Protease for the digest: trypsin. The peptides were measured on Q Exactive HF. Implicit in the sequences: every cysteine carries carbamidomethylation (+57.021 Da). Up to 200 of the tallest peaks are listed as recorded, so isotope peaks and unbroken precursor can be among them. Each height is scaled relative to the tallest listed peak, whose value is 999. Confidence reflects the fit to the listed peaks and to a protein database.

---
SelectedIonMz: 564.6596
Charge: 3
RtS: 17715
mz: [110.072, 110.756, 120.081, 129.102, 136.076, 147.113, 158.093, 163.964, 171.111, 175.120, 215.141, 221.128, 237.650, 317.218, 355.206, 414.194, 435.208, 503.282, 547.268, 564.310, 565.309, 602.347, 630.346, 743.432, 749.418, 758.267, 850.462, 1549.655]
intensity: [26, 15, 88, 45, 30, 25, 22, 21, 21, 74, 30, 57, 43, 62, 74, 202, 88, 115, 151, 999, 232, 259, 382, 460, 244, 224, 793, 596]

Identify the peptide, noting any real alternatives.
1) TKTLGEIVTFVADAVK	99%

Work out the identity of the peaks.
mz,ion
120.08,imm(F)
129.10,y1-H2O+
147.11,y1+
171.11,internal LG
215.14,internal TL
317.22,y3+
503.28,y5+
602.35,y6+
630.35,b6+
743.43,b7+
749.42,y7+
850.46,y8+